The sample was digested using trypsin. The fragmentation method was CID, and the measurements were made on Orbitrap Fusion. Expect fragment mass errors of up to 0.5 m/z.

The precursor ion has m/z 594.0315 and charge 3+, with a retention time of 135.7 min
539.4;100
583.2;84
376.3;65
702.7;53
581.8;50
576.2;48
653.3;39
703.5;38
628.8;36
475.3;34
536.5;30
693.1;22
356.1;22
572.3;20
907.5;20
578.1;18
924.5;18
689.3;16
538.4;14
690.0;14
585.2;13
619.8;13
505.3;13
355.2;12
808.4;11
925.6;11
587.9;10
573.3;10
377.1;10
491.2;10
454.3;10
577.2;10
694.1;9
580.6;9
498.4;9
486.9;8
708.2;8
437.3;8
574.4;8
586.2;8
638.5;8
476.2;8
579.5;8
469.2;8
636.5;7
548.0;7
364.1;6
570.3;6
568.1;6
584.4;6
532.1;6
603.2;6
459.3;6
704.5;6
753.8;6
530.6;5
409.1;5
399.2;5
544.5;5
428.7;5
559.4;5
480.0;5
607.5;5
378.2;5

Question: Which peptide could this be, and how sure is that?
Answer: [TMT6plex]-GFGFGLVK[Acetyl]LDVK[TMT6plex] (confidence 99%)

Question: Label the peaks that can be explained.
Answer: 376.3 [y1+] | 377.1 [y1+ 13C] | 437.3 [y5++] | 454.3 [b7++] | 475.3 [y2+] | 476.2 [y2+ 13C] | 486.9 [y6++] | 539.4 [b8++] | 572.3 [y3-H2O+ or y8++] | 653.3 [b10++] | 702.7 [b11++] | 808.4 [b6+] | 907.5 [b7+]

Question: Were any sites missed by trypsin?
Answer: Zero missed sites.

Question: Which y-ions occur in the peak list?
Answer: y1, y2, y5 and y6.

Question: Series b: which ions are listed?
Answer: b6, b7, b8, b10 and b11.

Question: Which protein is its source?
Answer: Non-selective voltage-gated ion channel VDAC2 (VDAC2, P45880), residues 32 to 43.